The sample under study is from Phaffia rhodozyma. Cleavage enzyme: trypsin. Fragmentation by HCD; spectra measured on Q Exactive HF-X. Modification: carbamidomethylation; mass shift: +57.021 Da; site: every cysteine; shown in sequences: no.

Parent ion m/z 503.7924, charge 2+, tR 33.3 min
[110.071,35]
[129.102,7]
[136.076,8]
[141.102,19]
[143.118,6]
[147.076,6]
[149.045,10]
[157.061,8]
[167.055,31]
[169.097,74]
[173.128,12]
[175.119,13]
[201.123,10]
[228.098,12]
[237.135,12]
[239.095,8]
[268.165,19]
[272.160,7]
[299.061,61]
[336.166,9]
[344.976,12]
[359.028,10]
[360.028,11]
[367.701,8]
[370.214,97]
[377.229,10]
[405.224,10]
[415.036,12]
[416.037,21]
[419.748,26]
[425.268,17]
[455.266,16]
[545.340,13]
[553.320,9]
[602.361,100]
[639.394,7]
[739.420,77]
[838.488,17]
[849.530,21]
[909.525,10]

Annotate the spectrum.
175.119 -> y1 +R, 545.340 -> y5, 602.361 -> y6 +G, 739.420 -> y7 +H, 370.214 -> y7^2+, 838.488 -> y8 +V, 419.748 -> y8^2+, 909.525 -> y9 +A, 455.266 -> y9^2+, 169.097 -> b2 +PA, 268.165 -> b3 +V, 405.224 -> b4 +H, 141.102 -> a2, 377.229 -> a4, 173.128 -> internal LS-CO, 201.123 -> internal LS, 237.135 -> internal VH, 110.071 -> imm. H

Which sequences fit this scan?
PAVHGGILSR
ID confidence: 0.99

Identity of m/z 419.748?
m/z 419.748 corresponds to y8^2+, i.e. the last 8 residues (VHGGILSR), charge 2+.

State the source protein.
Aicarft impchase bienzyme (ADE10, A0A0F7SIV7), residues 73 to 82.

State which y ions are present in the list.
y1, y5, y6, y7, y8 and y9.

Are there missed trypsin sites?
The peptide contains none.